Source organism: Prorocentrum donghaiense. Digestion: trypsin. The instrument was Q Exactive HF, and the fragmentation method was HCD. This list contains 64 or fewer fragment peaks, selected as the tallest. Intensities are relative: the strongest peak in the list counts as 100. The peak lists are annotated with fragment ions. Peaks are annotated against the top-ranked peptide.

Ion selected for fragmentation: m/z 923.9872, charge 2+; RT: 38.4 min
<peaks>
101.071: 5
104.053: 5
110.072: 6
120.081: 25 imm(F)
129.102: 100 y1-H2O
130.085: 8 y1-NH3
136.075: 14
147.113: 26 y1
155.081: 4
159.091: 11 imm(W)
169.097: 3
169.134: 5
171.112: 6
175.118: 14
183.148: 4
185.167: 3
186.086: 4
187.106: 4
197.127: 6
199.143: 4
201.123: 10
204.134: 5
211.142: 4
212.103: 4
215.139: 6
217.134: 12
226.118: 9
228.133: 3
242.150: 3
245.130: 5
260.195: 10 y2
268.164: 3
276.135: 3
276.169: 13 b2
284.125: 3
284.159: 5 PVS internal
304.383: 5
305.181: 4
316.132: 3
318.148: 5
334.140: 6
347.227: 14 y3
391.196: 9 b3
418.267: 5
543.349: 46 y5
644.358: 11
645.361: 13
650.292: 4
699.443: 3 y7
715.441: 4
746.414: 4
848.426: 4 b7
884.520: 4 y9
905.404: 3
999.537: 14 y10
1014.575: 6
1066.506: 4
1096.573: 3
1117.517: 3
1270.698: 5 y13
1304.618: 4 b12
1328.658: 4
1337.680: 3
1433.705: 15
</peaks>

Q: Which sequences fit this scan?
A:
  FKDWSAIDANGVPVSLK (high, 99%)
Looks chimeric with: VSM[+15.9949]LATM[+15.9949]GYITPEITGK (2+), giving b2 187.106, y2 204.134, y3 305.181, b3 334.140, y4 418.267, y6 644.358